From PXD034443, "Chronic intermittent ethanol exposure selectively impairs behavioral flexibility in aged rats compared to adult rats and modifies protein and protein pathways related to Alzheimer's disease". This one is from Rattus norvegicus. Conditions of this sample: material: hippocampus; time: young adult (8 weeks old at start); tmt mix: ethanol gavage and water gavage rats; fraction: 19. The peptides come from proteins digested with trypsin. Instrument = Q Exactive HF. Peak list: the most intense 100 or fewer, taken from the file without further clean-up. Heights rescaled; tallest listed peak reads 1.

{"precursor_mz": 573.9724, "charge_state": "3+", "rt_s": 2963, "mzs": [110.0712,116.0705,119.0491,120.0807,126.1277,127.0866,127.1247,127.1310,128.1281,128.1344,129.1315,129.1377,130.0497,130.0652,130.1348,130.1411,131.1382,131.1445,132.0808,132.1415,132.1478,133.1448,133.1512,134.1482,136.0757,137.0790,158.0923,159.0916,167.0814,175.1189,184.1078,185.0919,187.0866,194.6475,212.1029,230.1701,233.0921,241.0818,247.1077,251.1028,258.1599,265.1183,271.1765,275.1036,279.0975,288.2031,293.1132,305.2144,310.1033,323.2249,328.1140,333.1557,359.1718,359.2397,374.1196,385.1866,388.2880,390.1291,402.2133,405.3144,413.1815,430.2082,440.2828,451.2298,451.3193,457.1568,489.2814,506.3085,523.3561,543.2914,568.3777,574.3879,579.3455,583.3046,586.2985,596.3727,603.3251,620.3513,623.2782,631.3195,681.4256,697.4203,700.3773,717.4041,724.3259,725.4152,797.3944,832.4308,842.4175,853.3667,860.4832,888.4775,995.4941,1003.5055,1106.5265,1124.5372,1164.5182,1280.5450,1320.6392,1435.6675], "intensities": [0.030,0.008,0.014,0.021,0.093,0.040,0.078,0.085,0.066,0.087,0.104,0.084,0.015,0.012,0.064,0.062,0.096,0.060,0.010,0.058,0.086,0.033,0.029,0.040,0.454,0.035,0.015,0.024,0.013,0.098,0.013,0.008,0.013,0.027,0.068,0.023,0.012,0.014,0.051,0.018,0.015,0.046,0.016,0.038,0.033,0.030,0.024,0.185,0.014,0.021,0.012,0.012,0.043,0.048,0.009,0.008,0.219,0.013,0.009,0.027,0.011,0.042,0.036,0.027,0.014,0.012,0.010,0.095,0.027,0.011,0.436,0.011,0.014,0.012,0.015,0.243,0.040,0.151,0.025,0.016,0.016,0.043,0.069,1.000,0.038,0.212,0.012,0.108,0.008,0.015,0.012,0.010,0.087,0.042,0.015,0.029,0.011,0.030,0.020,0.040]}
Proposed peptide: K(tmtpro)YEYDPNFAIR (prob. 0.95)
Chemical formula: C74[13C]7H119N17[15N]2O22 | Theoretical neutral mass: 1718.8953 Da | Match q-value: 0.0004 | Source protein: 5'-nucleotidase domain containing 3 (Nt5dc3, D3ZAI6) | Residues: 136-146 | Species: Rattus norvegicus
Identified fragments: Imm-F = 120.0807, reporter = 126.1277, reporter = 127.1247, reporter = 127.1310, reporter = 128.1281, reporter = 128.1344, reporter = 129.1315, reporter = 129.1377, reporter = 130.1348, reporter = 130.1411, reporter = 131.1382, reporter = 131.1445, reporter = 132.1415, reporter = 132.1478, reporter = 133.1448, reporter = 133.1512, reporter = 134.1482, Imm-Y = 136.0757, Imm-Y M+1 = 137.0790, y1-NH3 = 158.0923, y1 = 175.1189, int(PN-CO) = 184.1078, int(PN) = 212.1029, int(YD-CO) = 251.1028, int(YE-CO) = 265.1183, y2-NH3 = 271.1765, int(YE-H2O) = 275.1036, int(YD) = 279.0975, y2 = 288.2031, int(YE) = 293.1132, cleaved tag = 305.2144, int(NFA) = 333.1557, int(PNF) = 359.1718, y3 = 359.2397, a1 = 405.3144, int(PNFA) = 430.2082, y4-NH3 = 489.2814, y4 = 506.3085, int(PNFAI) = 543.2914, a2 = 568.3777, b2-NH3 = 579.3455, b2 = 596.3727, y5-NH3 = 603.3251, y5 = 620.3513, a3 = 697.4203, y6-NH3 = 700.3773, y6 = 717.4041, b3 = 725.4152, y7 = 832.4308, a4 = 860.4832, b4 = 888.4775, y8 = 995.4941, b5 = 1003.5055, y9-H2O = 1106.5265, y9 = 1124.5372